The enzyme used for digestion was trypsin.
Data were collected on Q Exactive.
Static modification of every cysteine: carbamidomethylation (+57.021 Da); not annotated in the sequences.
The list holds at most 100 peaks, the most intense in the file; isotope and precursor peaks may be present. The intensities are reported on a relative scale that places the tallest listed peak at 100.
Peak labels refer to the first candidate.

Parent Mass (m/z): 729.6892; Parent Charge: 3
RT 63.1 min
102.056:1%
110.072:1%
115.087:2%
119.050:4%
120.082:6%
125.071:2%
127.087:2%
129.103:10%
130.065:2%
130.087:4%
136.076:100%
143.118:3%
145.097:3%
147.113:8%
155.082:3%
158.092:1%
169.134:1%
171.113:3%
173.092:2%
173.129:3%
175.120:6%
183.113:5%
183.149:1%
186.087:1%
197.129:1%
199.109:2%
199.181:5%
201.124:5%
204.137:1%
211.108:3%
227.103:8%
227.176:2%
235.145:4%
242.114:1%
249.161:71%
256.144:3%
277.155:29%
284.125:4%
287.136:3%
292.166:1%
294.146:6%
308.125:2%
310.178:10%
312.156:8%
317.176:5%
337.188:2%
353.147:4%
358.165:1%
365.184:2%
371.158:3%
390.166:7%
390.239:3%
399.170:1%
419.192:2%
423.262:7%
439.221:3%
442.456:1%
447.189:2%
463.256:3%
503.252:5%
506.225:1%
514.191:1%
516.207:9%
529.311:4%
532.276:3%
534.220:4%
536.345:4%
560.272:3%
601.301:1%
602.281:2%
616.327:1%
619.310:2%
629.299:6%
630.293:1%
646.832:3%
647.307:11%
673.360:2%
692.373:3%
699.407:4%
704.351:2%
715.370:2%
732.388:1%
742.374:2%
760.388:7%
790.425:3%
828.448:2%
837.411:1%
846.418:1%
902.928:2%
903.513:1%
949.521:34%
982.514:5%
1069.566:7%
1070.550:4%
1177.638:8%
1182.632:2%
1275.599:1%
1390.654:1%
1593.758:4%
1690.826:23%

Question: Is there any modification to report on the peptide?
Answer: Yes, it has cyclisation to pyroglutamate on the N-terminus.

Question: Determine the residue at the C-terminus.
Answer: R, that is, arginine.

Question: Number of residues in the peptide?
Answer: 19 amino acid residues.

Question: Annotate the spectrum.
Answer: 175.120: y1+, 529.311: y5+, 692.373: y6+, 949.521: y8+, 1177.638: y10+, 646.832: y11++, 704.351: y12++, 1593.758: y13+, 1690.826: y14+, 902.928: y15++, 211.108: b2+, 312.156: b3+, 158.092: y1-NH3+, 1390.654: y12-NH3+, 837.411: y14-NH3++, 294.146: b3-H2O+, 365.184: b4-H2O+, 183.113: a2+, 287.136: int TAN, 399.170: int PWD, 514.191: int PWDD, 136.076: imm. Y

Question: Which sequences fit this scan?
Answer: (pyro)-QVTANPWDDIDTRYPVGTR [firm, 99%]
Apparently also in the isolation window: YLLSGPEYLIYK/2 at m/z 729.90, with 147.113: y1+, 277.155: b2+, 310.178: y2+, 390.239: b3+, 423.262: y3+, 536.345: y4+, 699.407: y5+, 760.388: b7+, 828.448: y6+, 1069.566: y9+